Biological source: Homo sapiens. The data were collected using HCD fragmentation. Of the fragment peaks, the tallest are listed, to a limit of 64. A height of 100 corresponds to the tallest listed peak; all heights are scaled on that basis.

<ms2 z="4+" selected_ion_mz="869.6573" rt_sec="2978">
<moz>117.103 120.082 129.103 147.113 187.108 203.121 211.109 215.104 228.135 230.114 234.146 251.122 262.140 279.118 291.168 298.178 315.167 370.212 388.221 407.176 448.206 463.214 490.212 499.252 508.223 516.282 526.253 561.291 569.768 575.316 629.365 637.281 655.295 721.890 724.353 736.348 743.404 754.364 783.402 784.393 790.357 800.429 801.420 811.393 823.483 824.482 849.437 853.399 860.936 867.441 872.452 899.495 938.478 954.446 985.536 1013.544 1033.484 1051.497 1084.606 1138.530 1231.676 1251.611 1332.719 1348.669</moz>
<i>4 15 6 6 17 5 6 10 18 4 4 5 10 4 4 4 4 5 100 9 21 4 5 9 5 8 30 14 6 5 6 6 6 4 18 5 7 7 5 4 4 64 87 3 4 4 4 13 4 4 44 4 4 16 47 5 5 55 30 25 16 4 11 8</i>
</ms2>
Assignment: (+42.01)-SMVATIDSQHGIEKVQSNC(+57.02)PLSPTEYLGEDK
Conf.: probable
Modified residues: acetylation on the N-terminus and carbamidomethylation on C19
Formula: C147H235N39O54S2
Theoretical neutral mass: 3474.6283 Da
Matched intensity: 28%
From protein: von Willebrand factor A domain-containing protein 5A (VWA5A, O00534)
Protein positions: 181-211
Neutral mass: 3474.600 Da
Order not fixed by the main ion series: S1-C19, G28-E29
Fragment assignments:
129.103  y_1-H2O+
147.113  y_1+
262.140  y_2+
298.178  int. PLS
315.167  int. VQS
448.206  y_4+
526.253  y_9++
561.291  y_5+
569.768  y_10++
724.353  y_6+
853.399  y_7+
954.446  y_8+
1033.484  y_9-H2O+
1051.497  y_9+
1138.530  y_10+
1251.611  y_11+
1348.669  y_12+